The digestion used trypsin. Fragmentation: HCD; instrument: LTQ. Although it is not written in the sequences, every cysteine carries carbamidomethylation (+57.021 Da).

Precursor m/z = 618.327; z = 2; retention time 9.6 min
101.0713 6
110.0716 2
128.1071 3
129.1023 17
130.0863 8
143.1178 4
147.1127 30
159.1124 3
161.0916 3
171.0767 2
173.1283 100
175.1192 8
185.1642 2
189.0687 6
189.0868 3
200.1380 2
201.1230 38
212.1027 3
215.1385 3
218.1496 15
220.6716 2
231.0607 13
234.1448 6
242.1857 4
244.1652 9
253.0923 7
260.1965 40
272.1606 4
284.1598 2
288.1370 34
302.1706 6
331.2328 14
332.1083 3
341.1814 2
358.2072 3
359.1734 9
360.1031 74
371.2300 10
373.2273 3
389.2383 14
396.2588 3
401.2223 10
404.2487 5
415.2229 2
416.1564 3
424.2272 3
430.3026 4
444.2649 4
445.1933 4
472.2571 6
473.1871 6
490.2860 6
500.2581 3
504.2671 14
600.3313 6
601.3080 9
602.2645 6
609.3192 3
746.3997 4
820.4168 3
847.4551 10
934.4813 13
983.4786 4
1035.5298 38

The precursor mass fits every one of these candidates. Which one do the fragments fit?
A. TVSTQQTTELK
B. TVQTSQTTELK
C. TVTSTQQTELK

Answer: C

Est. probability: 0.99
Identified fragments: 147.11 = y(1), 260.20 = y(2), 389.24 = y(3), 490.29 = y(4), 746.40 = y(6), 847.46 = y(7), 424.23 = y(7)++, 934.48 = y(8), 1035.53 = y(9), 201.12 = b(2), 302.17 = b(3), 129.10 = y(1)-H2O, 130.09 = y(1)-NH3, 242.19 = y(2)-H2O, 371.23 = y(3)-H2O, 600.33 = y(5)-H2O, 415.22 = y(7)-H2O++, 284.16 = b(3)-H2O, 173.13 = a(2), 609.32 = precursor-H2O++, 161.09 = internal TS-CO, 171.08 = internal TS-H2O, 189.09 = internal TS, 101.07 = immonium Q